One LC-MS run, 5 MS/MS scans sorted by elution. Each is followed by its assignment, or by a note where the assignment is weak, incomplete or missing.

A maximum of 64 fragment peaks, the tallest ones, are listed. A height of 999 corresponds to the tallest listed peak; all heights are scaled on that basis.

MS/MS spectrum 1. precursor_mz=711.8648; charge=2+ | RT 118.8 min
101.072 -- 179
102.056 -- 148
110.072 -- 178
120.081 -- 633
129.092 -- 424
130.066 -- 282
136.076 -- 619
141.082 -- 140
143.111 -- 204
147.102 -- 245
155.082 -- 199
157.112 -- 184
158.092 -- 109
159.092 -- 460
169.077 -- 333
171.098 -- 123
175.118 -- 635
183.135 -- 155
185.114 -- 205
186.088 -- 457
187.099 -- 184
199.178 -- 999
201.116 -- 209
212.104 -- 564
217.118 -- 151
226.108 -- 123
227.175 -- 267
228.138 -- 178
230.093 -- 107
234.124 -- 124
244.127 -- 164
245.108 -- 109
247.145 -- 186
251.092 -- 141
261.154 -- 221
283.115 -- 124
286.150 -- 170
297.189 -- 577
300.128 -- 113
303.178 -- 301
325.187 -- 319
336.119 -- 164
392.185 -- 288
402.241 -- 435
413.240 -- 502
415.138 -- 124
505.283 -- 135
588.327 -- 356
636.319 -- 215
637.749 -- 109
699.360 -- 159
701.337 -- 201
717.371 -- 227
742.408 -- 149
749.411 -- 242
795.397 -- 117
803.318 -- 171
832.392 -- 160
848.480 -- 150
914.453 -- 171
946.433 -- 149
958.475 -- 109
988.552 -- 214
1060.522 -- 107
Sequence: GQNFQVLMIMNK [99%]
PTMs: none
Explained intensity: 16%
Precursor neutral mass: 1421.715 Da
Assignments:
101.072 -- 179 imm(Q)
102.056 -- 148 unknown
110.072 -- 178 unknown
120.081 -- 633 imm(F)
129.092 -- 424 unknown
130.066 -- 282 unknown
136.076 -- 619 unknown
141.082 -- 140 unknown
143.111 -- 204 unknown
147.102 -- 245 unknown
155.082 -- 199 unknown
157.112 -- 184 unknown
158.092 -- 109 a2
159.092 -- 460 unknown
169.077 -- 333 unknown
171.098 -- 123 unknown
175.118 -- 635 unknown
183.135 -- 155 unknown
185.114 -- 205 unknown
186.088 -- 457 b2
187.099 -- 184 unknown
199.178 -- 999 unknown
201.116 -- 209 unknown
212.104 -- 564 unknown
217.118 -- 151 unknown
226.108 -- 123 unknown
227.175 -- 267 unknown
228.138 -- 178 unknown
230.093 -- 107 unknown
234.124 -- 124 unknown
244.127 -- 164 y2-NH3
245.108 -- 109 unknown
247.145 -- 186 unknown
251.092 -- 141 unknown
261.154 -- 221 y2
283.115 -- 124 unknown
286.150 -- 170 unknown
297.189 -- 577 unknown
300.128 -- 113 b3
303.178 -- 301 unknown
325.187 -- 319 unknown
336.119 -- 164 unknown
392.185 -- 288 unknown
402.241 -- 435 unknown
413.240 -- 502 unknown
415.138 -- 124 unknown
505.283 -- 135 y4
588.327 -- 356 unknown
636.319 -- 215 y5
637.749 -- 109 unknown
699.360 -- 159 unknown
701.337 -- 201 unknown
717.371 -- 227 unknown
742.408 -- 149 unknown
749.411 -- 242 y6
795.397 -- 117 unknown
803.318 -- 171 unknown
832.392 -- 160 unknown
848.480 -- 150 y7
914.453 -- 171 unknown
946.433 -- 149 unknown
958.475 -- 109 unknown
988.552 -- 214 unknown
1060.522 -- 107 unknown

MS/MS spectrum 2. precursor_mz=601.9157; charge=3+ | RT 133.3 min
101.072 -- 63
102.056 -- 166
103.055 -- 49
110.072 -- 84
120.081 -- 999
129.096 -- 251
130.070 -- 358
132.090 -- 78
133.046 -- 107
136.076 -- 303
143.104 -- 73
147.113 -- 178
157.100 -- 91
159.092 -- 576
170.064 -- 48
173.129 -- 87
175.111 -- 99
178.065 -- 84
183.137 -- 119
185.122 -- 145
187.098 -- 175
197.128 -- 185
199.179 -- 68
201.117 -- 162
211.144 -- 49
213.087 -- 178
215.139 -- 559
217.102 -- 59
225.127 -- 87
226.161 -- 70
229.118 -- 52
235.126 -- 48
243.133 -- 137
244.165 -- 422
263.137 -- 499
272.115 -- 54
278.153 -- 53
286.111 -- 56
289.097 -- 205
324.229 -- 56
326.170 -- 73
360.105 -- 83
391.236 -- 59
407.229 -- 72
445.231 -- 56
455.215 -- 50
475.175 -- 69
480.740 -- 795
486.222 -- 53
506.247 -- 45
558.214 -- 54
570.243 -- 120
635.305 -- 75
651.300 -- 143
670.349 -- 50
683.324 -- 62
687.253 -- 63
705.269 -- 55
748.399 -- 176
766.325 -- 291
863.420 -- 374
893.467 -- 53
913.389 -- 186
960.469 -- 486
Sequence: C(+57.02)QWTEWFDEDYPK [99%]
PTMs: carbamidomethylation on C1
Explained intensity: 37%
Precursor neutral mass: 1802.725 Da
Assignments:
101.072 -- 63 imm(Q)
102.056 -- 166 imm(E)
103.055 -- 49 unknown
110.072 -- 84 unknown
120.081 -- 999 imm(F)
129.096 -- 251 unknown
130.070 -- 358 unknown
132.090 -- 78 unknown
133.046 -- 107 unknown
136.076 -- 303 imm(Y)
143.104 -- 73 unknown
147.113 -- 178 y1
157.100 -- 91 unknown
159.092 -- 576 imm(W)
170.064 -- 48 unknown
173.129 -- 87 unknown
175.111 -- 99 unknown
178.065 -- 84 unknown
183.137 -- 119 unknown
185.122 -- 145 unknown
187.098 -- 175 unknown
197.128 -- 185 unknown
199.179 -- 68 unknown
201.117 -- 162 unknown
211.144 -- 49 unknown
213.087 -- 178 unknown
215.139 -- 559 unknown
217.102 -- 59 unknown
225.127 -- 87 unknown
226.161 -- 70 unknown
229.118 -- 52 unknown
235.126 -- 48 unknown
243.133 -- 137 unknown
244.165 -- 422 y2
263.137 -- 499 unknown
272.115 -- 54 unknown
278.153 -- 53 unknown
286.111 -- 56 unknown
289.097 -- 205 b2
324.229 -- 56 unknown
326.170 -- 73 unknown
360.105 -- 83 internal DED
391.236 -- 59 unknown
407.229 -- 72 y3
445.231 -- 56 unknown
455.215 -- 50 unknown
475.175 -- 69 b3
480.740 -- 795 unknown
486.222 -- 53 unknown
506.247 -- 45 unknown
558.214 -- 54 b4-H2O
570.243 -- 120 unknown
635.305 -- 75 unknown
651.300 -- 143 y5
670.349 -- 50 unknown
683.324 -- 62 unknown
687.253 -- 63 b5-H2O
705.269 -- 55 b5
748.399 -- 176 unknown
766.325 -- 291 y6
863.420 -- 374 unknown
893.467 -- 53 unknown
913.389 -- 186 y7
960.469 -- 486 unknown

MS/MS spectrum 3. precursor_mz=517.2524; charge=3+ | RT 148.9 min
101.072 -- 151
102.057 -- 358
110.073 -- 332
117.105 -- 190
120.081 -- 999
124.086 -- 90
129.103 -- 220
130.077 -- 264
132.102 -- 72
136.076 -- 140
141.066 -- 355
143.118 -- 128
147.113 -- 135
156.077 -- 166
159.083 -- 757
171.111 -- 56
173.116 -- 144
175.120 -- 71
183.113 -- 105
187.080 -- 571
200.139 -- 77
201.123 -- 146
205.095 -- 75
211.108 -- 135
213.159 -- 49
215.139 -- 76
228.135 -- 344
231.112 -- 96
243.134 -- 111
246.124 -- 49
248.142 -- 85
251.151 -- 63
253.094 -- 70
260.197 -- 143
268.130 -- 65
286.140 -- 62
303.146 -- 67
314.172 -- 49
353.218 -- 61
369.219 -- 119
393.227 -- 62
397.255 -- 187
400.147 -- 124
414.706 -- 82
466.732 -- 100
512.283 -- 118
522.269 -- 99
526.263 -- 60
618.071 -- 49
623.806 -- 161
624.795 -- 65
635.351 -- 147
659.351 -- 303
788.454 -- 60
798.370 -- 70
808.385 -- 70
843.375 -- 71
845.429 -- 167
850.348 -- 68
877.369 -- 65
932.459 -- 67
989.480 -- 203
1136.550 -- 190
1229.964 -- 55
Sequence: GEVQFGSWFDHIK [99%]
PTMs: none
Explained intensity: 37%
Precursor neutral mass: 1548.735 Da
Assignments:
101.072 -- 151 imm(Q)
102.057 -- 358 unknown
110.073 -- 332 imm(H)
117.105 -- 190 unknown
120.081 -- 999 imm(F)
124.086 -- 90 unknown
129.103 -- 220 y1-H2O
130.077 -- 264 unknown
132.102 -- 72 unknown
136.076 -- 140 unknown
141.066 -- 355 unknown
143.118 -- 128 unknown
147.113 -- 135 y1
156.077 -- 166 unknown
159.083 -- 757 unknown
171.111 -- 56 unknown
173.116 -- 144 unknown
175.120 -- 71 unknown
183.113 -- 105 unknown
187.080 -- 571 unknown
200.139 -- 77 unknown
201.123 -- 146 unknown
205.095 -- 75 unknown
211.108 -- 135 unknown
213.159 -- 49 unknown
215.139 -- 76 unknown
228.135 -- 344 unknown
231.112 -- 96 unknown
243.134 -- 111 unknown
246.124 -- 49 unknown
248.142 -- 85 unknown
251.151 -- 63 unknown
253.094 -- 70 unknown
260.197 -- 143 y2
268.130 -- 65 b3-H2O
286.140 -- 62 b3
303.146 -- 67 unknown
314.172 -- 49 unknown
353.218 -- 61 unknown
369.219 -- 119 unknown
393.227 -- 62 unknown
397.255 -- 187 y3
400.147 -- 124 unknown
414.706 -- 82 y6-NH3++
466.732 -- 100 y7++
512.283 -- 118 y4
522.269 -- 99 unknown
526.263 -- 60 unknown
618.071 -- 49 unknown
623.806 -- 161 y10-H2O++
624.795 -- 65 unknown
635.351 -- 147 unknown
659.351 -- 303 y5
788.454 -- 60 unknown
798.370 -- 70 unknown
808.385 -- 70 unknown
843.375 -- 71 unknown
845.429 -- 167 y6
850.348 -- 68 unknown
877.369 -- 65 unknown
932.459 -- 67 y7
989.480 -- 203 y8
1136.550 -- 190 y9
1229.964 -- 55 unknown

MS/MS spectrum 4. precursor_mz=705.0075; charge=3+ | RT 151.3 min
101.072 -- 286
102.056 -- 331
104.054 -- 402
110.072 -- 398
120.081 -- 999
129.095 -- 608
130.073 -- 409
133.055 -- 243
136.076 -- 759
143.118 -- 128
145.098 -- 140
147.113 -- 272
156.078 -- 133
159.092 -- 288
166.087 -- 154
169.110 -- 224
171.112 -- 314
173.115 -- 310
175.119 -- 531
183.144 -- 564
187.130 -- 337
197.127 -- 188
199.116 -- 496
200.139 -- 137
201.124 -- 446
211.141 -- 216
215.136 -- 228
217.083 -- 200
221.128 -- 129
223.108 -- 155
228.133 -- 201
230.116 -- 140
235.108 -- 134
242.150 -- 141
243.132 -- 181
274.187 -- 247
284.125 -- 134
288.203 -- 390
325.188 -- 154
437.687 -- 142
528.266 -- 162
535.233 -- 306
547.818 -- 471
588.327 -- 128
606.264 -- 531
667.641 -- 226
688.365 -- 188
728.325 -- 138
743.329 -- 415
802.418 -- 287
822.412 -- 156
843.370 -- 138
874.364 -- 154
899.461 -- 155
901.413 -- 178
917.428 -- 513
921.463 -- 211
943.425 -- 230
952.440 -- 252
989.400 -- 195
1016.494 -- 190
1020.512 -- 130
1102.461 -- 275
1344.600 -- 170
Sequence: LPTDTLQELLDMHAAC(+57.02)ER [99%]
PTMs: carbamidomethylation on C16
Explained intensity: 29%
Precursor neutral mass: 2112.001 Da
Assignments:
101.072 -- 286 imm(Q)
102.056 -- 331 imm(E)
104.054 -- 402 imm(M)
110.072 -- 398 imm(H)
120.081 -- 999 unknown
129.095 -- 608 unknown
130.073 -- 409 unknown
133.055 -- 243 unknown
136.076 -- 759 unknown
143.118 -- 128 unknown
145.098 -- 140 unknown
147.113 -- 272 unknown
156.078 -- 133 unknown
159.092 -- 288 unknown
166.087 -- 154 unknown
169.110 -- 224 unknown
171.112 -- 314 unknown
173.115 -- 310 unknown
175.119 -- 531 y1
183.144 -- 564 unknown
187.130 -- 337 unknown
197.127 -- 188 unknown
199.116 -- 496 unknown
200.139 -- 137 unknown
201.124 -- 446 unknown
211.141 -- 216 b2
215.136 -- 228 unknown
217.083 -- 200 unknown
221.128 -- 129 unknown
223.108 -- 155 unknown
228.133 -- 201 unknown
230.116 -- 140 unknown
235.108 -- 134 unknown
242.150 -- 141 unknown
243.132 -- 181 unknown
274.187 -- 247 unknown
284.125 -- 134 unknown
288.203 -- 390 unknown
325.188 -- 154 unknown
437.687 -- 142 y7++
528.266 -- 162 b5
535.233 -- 306 y4
547.818 -- 471 unknown
588.327 -- 128 unknown
606.264 -- 531 y5
667.641 -- 226 unknown
688.365 -- 188 unknown
728.325 -- 138 y12-NH3++
743.329 -- 415 y6
802.418 -- 287 unknown
822.412 -- 156 unknown
843.370 -- 138 unknown
874.364 -- 154 y7
899.461 -- 155 unknown
901.413 -- 178 y15++
917.428 -- 513 unknown
921.463 -- 211 unknown
943.425 -- 230 y16-NH3++
952.440 -- 252 unknown
989.400 -- 195 y8
1016.494 -- 190 unknown
1020.512 -- 130 unknown
1102.461 -- 275 y9
1344.600 -- 170 y11

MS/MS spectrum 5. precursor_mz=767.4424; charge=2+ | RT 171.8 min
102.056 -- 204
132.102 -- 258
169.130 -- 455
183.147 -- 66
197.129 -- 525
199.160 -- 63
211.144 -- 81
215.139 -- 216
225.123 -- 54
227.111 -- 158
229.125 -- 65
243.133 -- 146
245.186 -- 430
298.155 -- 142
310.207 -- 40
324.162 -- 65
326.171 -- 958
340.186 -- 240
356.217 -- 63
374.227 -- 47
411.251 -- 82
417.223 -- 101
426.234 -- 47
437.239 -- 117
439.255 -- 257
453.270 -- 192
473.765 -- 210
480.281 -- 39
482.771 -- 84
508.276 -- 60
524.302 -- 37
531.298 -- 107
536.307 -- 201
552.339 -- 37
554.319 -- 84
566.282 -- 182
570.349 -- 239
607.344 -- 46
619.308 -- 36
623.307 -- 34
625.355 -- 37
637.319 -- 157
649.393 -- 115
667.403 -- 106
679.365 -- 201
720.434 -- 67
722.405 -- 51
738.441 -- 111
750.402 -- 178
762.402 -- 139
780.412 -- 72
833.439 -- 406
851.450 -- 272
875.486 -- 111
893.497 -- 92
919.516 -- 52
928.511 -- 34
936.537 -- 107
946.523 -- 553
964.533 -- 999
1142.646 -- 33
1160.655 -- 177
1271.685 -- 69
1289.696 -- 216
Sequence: TLEIIEDFLLVTK [60%] / something else [40%]
Precursor neutral mass: 1532.870 Da
Assignments:
102.056 -- 204 imm(E)
132.102 -- 258 unknown
169.130 -- 455 unknown
183.147 -- 66 unknown
197.129 -- 525 b2-H2O
199.160 -- 63 unknown
211.144 -- 81 unknown
215.139 -- 216 b2
225.123 -- 54 unknown
227.111 -- 158 unknown
229.125 -- 65 unknown
243.133 -- 146 unknown
245.186 -- 430 unknown
298.155 -- 142 unknown
310.207 -- 40 unknown
324.162 -- 65 unknown
326.171 -- 958 b3-H2O
340.186 -- 240 unknown
356.217 -- 63 internal LEI
374.227 -- 47 unknown
411.251 -- 82 unknown
417.223 -- 101 unknown
426.234 -- 47 unknown
437.239 -- 117 unknown
439.255 -- 257 b4-H2O
453.270 -- 192 unknown
473.765 -- 210 y8-H2O++
480.281 -- 39 unknown
482.771 -- 84 y8++
508.276 -- 60 unknown
524.302 -- 37 unknown
531.298 -- 107 unknown
536.307 -- 201 unknown
552.339 -- 37 b5-H2O
554.319 -- 84 unknown
566.282 -- 182 unknown
570.349 -- 239 b5
607.344 -- 46 unknown
619.308 -- 36 unknown
623.307 -- 34 unknown
625.355 -- 37 unknown
637.319 -- 157 unknown
649.393 -- 115 unknown
667.403 -- 106 unknown
679.365 -- 201 unknown
720.434 -- 67 unknown
722.405 -- 51 unknown
738.441 -- 111 unknown
750.402 -- 178 unknown
762.402 -- 139 unknown
780.412 -- 72 unknown
833.439 -- 406 unknown
851.450 -- 272 unknown
875.486 -- 111 unknown
893.497 -- 92 unknown
919.516 -- 52 unknown
928.511 -- 34 unknown
936.537 -- 107 unknown
946.523 -- 553 y8-H2O
964.533 -- 999 y8
1142.646 -- 33 unknown
1160.655 -- 177 unknown
1271.685 -- 69 unknown
1289.696 -- 216 unknown

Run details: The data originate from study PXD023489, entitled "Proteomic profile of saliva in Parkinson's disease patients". This one is from Homo sapiens. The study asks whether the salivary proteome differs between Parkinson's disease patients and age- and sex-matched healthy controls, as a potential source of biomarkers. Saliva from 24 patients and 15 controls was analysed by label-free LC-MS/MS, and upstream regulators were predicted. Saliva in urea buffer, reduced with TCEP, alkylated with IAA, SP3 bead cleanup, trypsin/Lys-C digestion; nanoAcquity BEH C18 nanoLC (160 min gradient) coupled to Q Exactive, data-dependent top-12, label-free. Sample conditions: material: saliva. Peptides were generated by digestion with trypsin. What were the spectra measured on? Q Exactive.